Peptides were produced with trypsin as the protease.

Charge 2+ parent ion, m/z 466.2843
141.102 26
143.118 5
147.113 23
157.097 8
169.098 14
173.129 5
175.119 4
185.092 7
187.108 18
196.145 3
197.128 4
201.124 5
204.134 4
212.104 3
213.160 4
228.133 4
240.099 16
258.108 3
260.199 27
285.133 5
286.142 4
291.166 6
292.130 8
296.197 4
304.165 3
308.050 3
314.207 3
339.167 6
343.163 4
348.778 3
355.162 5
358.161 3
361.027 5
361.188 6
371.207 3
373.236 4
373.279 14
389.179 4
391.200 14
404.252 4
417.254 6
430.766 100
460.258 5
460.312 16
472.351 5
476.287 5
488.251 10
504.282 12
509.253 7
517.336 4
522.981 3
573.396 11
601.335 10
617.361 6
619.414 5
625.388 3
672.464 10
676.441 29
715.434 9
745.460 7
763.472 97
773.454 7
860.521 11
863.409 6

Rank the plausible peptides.
1. APSGFVLLK (0.99)

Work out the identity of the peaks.
a_2 at 141.102 | y_1 at 147.113 | int PS-CO at 157.097 | b_2 at 169.098 | int PS at 185.092 | int VL at 213.160 | a_3 at 228.133 | y_2 at 260.199 | int SGF at 292.130 | int GFV at 304.165 | y_7-H2O++ at 373.236 | y_3 at 373.279 | int PSGF at 389.179 | int SGFV at 391.200 | int GFVL at 417.254 | y_8++ at 430.766 | y_4 at 472.351 | int PSGFV at 488.251 | int PSGFVL at 601.335 | y_5 at 619.414 | y_6 at 676.441 | y_7-H2O at 745.460 | y_7 at 763.472 | y_8 at 860.521